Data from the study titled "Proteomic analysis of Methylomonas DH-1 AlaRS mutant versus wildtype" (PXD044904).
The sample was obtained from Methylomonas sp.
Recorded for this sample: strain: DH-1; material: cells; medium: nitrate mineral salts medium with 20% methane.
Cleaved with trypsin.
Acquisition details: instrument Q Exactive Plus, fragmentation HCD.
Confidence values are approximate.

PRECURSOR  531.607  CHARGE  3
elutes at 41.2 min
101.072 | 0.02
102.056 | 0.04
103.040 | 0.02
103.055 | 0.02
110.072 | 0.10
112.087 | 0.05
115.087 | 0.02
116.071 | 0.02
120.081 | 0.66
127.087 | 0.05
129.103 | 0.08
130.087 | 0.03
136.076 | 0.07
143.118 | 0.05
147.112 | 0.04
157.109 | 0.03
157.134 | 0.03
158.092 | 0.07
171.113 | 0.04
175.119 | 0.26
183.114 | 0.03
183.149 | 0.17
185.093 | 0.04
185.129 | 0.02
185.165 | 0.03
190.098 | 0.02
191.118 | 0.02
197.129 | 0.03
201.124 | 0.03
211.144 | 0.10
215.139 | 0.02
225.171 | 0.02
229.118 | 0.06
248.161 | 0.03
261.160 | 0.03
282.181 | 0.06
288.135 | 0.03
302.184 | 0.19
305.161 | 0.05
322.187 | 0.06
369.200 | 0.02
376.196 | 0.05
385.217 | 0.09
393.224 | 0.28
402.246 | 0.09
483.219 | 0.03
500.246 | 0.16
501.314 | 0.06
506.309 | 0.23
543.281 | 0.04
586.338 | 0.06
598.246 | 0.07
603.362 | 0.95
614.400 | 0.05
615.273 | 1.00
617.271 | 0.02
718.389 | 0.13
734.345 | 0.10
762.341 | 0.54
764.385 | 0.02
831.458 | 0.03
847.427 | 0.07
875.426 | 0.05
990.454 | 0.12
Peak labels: 112.09: imm(R-NH3) | 120.08: imm(F) | 127.09: b2-NH3²⁺ | 157.11: y1-H2O | 157.13: internal-LA-CO | 158.09: y1-NH3 | 175.12: y1 | 183.15: internal-PL-CO | 185.13: internal-LA | 201.12: internal-ID-CO | 211.14: internal-PL | 229.12: internal-ID | 261.16: internal-FL | 282.18: internal-PLA | 302.18: y5²⁺ | 305.16: y2-NH3 | 322.19: y2 | 376.20: y3-NH3 | 385.22: b3 | 393.22: y3 | 483.22: b4-NH3 | 500.25: b4 | 506.31: y4 | 586.34: y5-NH3 | 598.25: b5-NH3 | 603.36: y5 | 615.27: b5 | 718.39: y6 | 734.35: a6 | 762.34: b6 | 847.43: a7 | 875.43: b7 | 990.45: b8
Assignment: RIDDDFLDPLAFR (almost certain)
Molecular formula: C72H109N19O22; Calculated monoisotopic mass: 1591.7995 Da; Bond coverage: 10 of 12; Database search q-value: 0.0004; From protein: Circularly permuted ATP-grasp type 2 domain-containing protein (A1356_02620, A0A177NX68); Observed mass: 1591.799 Da